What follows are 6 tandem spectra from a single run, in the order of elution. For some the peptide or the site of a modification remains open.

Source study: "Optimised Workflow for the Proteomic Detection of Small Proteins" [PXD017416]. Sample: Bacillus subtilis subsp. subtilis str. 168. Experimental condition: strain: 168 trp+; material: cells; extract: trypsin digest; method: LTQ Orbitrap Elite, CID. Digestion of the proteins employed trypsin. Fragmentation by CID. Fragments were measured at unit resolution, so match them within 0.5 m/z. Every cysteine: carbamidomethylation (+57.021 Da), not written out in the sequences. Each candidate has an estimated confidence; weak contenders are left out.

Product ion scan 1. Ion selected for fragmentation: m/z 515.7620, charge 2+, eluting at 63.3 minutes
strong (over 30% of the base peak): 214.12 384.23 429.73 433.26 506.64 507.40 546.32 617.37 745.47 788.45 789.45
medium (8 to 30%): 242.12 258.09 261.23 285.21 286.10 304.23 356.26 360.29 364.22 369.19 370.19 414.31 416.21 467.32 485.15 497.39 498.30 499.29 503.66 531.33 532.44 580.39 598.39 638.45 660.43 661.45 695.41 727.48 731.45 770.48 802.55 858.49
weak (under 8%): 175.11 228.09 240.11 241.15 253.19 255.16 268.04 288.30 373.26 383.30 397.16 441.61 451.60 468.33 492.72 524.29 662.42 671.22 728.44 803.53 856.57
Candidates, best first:
  N[Deamidated]GIQALEER (high)
Modified residues: deamidation on N1 | Formula: C42H71N13O17 | Bonds covered: 7 of 8 | Protein: Uncharacterized protein YceH (yceH, O34833)
Marked peaks: 175.11 is y1 | 268.04 is b3-H2O | 286.10 is b3 | 304.23 is y2 | 373.26 is y6 2+ | 397.16 is b4-NH3 | 414.31 is b4 | 416.21 is y3-NH3 | 429.73 is y7 2+ | 433.26 is y3 | 467.32 is b5-H2O | 485.15 is b5 | 506.64 is parent-H2O 2+ | 546.32 is y4 | 580.39 is b6-H2O | 598.39 is b6 | 617.37 is y5 | 727.48 is b7 or y6-H2O | 745.47 is y6 | 856.57 is b8 | 858.49 is y7

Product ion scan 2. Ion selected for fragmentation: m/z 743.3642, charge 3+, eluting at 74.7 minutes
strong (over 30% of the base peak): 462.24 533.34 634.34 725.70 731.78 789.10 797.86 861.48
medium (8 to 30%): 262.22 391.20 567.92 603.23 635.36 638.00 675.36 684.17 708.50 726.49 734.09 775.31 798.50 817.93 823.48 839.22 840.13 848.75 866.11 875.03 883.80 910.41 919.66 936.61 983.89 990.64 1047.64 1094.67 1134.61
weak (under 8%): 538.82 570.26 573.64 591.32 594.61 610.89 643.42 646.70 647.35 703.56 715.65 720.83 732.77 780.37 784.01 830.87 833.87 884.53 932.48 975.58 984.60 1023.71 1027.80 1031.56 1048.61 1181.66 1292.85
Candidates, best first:
  LEHTINN[Deamidated]LSASGENLTAAESR (medium)
  LEHTIN[Deamidated]NLSASGENLTAAESR (very low)
The fragments leave the site open.
Protein: Flagellin (hag, P02968)
Marked peaks (first sequence): 262.22 is y2 | 391.20 is y3 | 462.24 is y4 | 533.34 is y5 | 538.82 is b10-H2O 2+ | 567.92 is y11 2+ | 591.32 is b11 2+ | 603.23 is y12 2+ | 610.89 is b12-H2O 2+ | 634.34 is y6 | 635.36 is y6 iso1 | 638.00 is y13-H2O 2+ | 646.70 is y13 2+ | 675.36 is b13-H2O 2+ | 684.17 is b13 2+ | 703.56 is y14 2+ | 708.50 is b6 | 789.10 is b15-H2O 2+ | 797.86 is b15 2+ | 817.93 is y16 2+ | 823.48 is b7 | 848.75 is b16 2+ | 861.48 is y8 | 883.80 is b17 2+ | 910.41 is b18-H2O 2+ | 919.66 is b18 2+ | 936.61 is b8 | 983.89 is b19 2+ | 990.64 is y9 | 1027.80 is b20 2+ | 1047.64 is y10 | 1048.61 is y10 iso1 | 1094.67 is b10 | 1134.61 is y11 | 1181.66 is b11

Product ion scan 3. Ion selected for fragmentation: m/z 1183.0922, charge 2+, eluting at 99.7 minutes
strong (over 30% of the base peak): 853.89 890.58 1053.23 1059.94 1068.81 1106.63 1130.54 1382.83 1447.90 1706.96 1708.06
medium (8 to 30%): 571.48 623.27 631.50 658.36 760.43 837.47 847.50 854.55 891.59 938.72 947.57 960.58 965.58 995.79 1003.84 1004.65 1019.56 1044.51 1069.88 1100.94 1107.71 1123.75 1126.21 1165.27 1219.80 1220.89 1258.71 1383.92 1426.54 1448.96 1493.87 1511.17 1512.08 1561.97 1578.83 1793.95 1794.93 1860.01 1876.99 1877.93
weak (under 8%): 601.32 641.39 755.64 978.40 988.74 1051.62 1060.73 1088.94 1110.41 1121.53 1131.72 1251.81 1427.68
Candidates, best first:
  LDENGEPVQYISEYRPVDIK with an M+1 precursor (high)
Modified residues: none | Formula: C105H162N26O36 | Bonds covered: 11 of 19 | Protein: Surfactin synthase subunit 1 (srfAA, P27206)
Marked peaks: 571.48 is y5 | 641.39 is b6-NH3 | 658.36 is b6 | 837.47 is b8-NH3 | 853.89 is y14 2+ | 854.55 is b8 | 890.58 is y7 | 891.59 is y7 iso1 | 965.58 is b9-NH3 | 1019.56 is y8 | 1053.23 is b18 2+ | 1068.81 is y18 2+ | 1106.63 is y9 | 1107.71 is y9 iso1 | 1126.21 is y19 2+ | 1219.80 is y10 | 1220.89 is y10 iso1 | 1258.71 is b11 | 1382.83 is y11 | 1383.92 is y11 iso1 | 1493.87 is y12-NH3 | 1706.96 is y14 | 1708.06 is y14 iso1 | 1793.95 is b15 | 1794.93 is b15 iso1

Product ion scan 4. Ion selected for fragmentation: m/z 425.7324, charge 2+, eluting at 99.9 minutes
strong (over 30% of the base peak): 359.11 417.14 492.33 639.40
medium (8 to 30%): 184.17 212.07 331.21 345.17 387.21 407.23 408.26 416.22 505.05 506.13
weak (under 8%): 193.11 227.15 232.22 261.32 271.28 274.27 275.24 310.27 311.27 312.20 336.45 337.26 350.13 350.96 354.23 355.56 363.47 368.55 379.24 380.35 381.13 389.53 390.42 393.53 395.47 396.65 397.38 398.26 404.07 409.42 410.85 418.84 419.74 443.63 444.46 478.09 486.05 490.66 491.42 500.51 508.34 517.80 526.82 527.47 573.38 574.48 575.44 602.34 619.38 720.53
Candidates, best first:
  [Delta:H(2)C(2)]-NAFFIGR (fairly high)
Modified residues: an acetaldehyde adduct on the N-terminus | Bonds covered: 4 of 6 | Protein: Glutamine--fructose-6-phosphate aminotransferase [isomerizing] (glmS, P0CI73)
Marked peaks: 184.17 is a2 | 212.07 is b2 | 331.21 is a3 | 345.17 is y3 | 359.11 is b3 | 492.33 is y4 | 506.13 is b4 | 602.34 is b5-NH3 | 619.38 is b5 | 639.40 is y5

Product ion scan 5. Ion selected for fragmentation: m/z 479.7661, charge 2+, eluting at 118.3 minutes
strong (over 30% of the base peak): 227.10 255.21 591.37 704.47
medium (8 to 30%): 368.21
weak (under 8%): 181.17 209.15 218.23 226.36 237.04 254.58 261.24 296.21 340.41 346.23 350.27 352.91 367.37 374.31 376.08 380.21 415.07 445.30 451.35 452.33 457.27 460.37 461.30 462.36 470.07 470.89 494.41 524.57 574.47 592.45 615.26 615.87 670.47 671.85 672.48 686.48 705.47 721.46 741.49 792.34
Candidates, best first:
  [Delta:H(2)C(2)]-EVLPFEAK (medium)
Marked peaks: 218.23 is y2 | 227.10 is a2 | 255.21 is b2 | 296.21 is y5 2+ | 350.27 is b3-H2O | 368.21 is b3 | 470.89 is parent-H2O 2+ | 494.41 is y4 | 591.37 is y5 | 592.45 is y5 iso1 | 704.47 is y6 | 705.47 is y6 iso1

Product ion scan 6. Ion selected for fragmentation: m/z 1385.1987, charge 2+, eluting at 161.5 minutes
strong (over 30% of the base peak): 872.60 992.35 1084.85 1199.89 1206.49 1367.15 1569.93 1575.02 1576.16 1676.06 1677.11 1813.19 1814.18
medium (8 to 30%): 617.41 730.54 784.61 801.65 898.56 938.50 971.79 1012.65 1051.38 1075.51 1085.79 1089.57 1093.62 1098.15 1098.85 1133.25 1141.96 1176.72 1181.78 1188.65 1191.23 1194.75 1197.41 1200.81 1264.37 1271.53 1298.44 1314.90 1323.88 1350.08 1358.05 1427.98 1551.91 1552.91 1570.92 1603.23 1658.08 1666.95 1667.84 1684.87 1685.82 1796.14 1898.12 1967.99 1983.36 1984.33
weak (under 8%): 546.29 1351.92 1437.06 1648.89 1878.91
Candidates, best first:
  ELDESPDGIHTFLDDIVAALAAAAASR with an M+1 precursor (high)
Modified residues: none | Formula: C120H190N32O43 | Bonds covered: 15 of 26 | Protein: Uncharacterized protein YpjQ (ypjQ, P54173)
Marked peaks: 617.41 is y7 | 730.54 is y8 | 784.61 is y9-NH3 | 801.65 is y9 | 872.60 is y10 | 938.50 is b9-H2O | 971.79 is y11 | 992.35 is y20 2+ | 1084.85 is y12 | 1085.79 is y12 iso1 | 1093.62 is b10 | 1141.96 is y23 2+ | 1176.72 is b11-H2O | 1181.78 is y13-H2O | 1194.75 is b11 | 1197.41 is y24-H2O 2+ | 1199.89 is y13 | 1200.81 is y13 iso1 | 1206.49 is y24 2+ | 1314.90 is y14 | 1323.88 is b12-H2O | 1427.98 is y15 | 1551.91 is b14-H2O | 1569.93 is b14 | 1570.92 is b14 iso1 | 1575.02 is y16 | 1576.16 is y16 iso1 | 1658.08 is y17-H2O | 1666.95 is b15-H2O | 1667.84 is b15-H2O iso1 | 1676.06 is y17 | 1677.11 is y17 iso1 | 1684.87 is b15 | 1685.82 is b15 iso1 | 1796.14 is y18-NH3 | 1813.19 is y18 | 1814.18 is y18 iso1 | 1878.91 is b17-H2O | 1967.99 is b18 | 1983.36 is y20 | 1984.33 is y20 iso1